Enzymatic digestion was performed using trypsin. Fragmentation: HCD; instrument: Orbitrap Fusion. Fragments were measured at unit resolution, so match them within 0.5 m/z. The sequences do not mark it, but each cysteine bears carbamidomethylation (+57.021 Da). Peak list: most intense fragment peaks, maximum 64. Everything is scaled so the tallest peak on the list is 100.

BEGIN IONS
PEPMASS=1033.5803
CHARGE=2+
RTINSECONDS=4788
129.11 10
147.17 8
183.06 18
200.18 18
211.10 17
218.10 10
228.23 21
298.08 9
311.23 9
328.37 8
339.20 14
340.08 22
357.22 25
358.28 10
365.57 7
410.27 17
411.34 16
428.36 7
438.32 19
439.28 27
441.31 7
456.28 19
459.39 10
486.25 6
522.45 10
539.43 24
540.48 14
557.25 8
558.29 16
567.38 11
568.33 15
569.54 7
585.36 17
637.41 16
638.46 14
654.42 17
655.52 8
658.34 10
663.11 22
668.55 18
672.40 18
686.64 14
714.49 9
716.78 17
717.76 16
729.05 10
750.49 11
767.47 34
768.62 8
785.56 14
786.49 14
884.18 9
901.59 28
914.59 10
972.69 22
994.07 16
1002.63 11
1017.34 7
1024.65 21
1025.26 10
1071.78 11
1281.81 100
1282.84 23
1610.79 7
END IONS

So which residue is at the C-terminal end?
K, that is, lysine.

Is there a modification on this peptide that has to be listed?
No, none.

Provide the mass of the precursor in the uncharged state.
2065.146 Da = 2 × (m/z − 1.00728).

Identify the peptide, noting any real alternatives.
QVEVESLPIVAGQSAVQIAK
Confidence: confident, 99%

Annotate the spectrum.
y1+: 147.17
y2+: 218.10
y4+: 459.39
y5+: 558.29
y9+: 901.59
y10+: 972.69
y11+: 1071.78
y13+: 1281.81
y16+: 1610.79
b2+: 228.23
b3+: 357.22
b4+: 456.28
b5+: 585.36
b6+: 672.40
b7+: 785.56
y1-H2O+: 129.11
y4-H2O+: 441.31
b2-NH3+: 211.10
b3-H2O+: 339.20
b4-H2O+: 438.32
b4-NH3+: 439.28
b5-H2O+: 567.38
b5-NH3+: 568.33
b6-H2O+: 654.42
b7-H2O+: 767.47
a4+: 428.36
a5+: 557.25
a2+ or y2-H2O+: 200.18
p-H2O++: 1024.65
b6-H2O+ iso1: 655.52
b7-H2O+ iso1: 768.62
y13+ iso1: 1282.84

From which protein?
Signal recognition particle protein (ffh, A0AAX3WKD7), residues 154 to 173.